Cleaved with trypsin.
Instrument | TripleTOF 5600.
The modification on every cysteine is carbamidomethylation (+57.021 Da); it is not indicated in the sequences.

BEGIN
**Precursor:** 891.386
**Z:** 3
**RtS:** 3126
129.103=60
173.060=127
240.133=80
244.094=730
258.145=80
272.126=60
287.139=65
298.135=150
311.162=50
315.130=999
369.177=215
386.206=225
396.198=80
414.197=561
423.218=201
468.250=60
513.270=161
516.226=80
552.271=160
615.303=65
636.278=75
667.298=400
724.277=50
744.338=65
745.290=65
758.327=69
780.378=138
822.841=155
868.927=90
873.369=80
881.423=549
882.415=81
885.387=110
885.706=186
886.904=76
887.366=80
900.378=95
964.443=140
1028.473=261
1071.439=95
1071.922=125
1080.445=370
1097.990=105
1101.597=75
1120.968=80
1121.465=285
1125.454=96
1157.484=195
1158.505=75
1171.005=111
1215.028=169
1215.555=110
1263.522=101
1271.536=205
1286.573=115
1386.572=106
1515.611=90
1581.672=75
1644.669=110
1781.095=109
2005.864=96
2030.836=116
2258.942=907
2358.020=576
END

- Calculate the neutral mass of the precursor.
  Multiplying (m/z − 1.00728) by 3 gives a neutral mass of 2671.136 Da.

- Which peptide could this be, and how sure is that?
  DGAAVVEEEKEEDNEM[Oxidation]TLDEFEK
Confidence: 0.99

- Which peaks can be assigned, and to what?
  129.103 = y1-H2O+, 244.094 = b3+, 258.145 = y2-H2O+, 315.130 = b4+, 386.206 = a5+, 414.197 = b5+, 423.218 = y3+, 513.270 = b6+, 516.226 = internal-EEEK, 552.271 = y4+, 636.278 = y10++, 667.298 = y5+, 758.327 = b14++, 780.378 = y6+, 822.841 = b15++, 881.423 = y7+, 885.387 = precursor-H2O+++, 885.706 = precursor-NH3+++, 887.366 = b16-H2O++, 900.378 = b9+, 1028.473 = b10+, 1071.439 = y17-H2O++, 1071.922 = y17-NH3++, 1080.445 = y17++, 1120.968 = y18-H2O++, 1121.465 = y18-NH3++, 1125.454 = b20++, 1157.484 = y9+, 1171.005 = y19-NH3++, 1215.028 = y20++, 1263.522 = b22++, 1271.536 = y10+, 1286.573 = b12+, 1386.572 = y11+, 1515.611 = y12+, 1644.669 = b15+, 2005.864 = b18+, 2030.836 = y16+, 2258.942 = y18+, 2358.020 = y19+

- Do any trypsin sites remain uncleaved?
  1: after K10.

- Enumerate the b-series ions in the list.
  b3, b4, b5, b6, b9, b10, b12, b14, b15, b18, b20 and b22.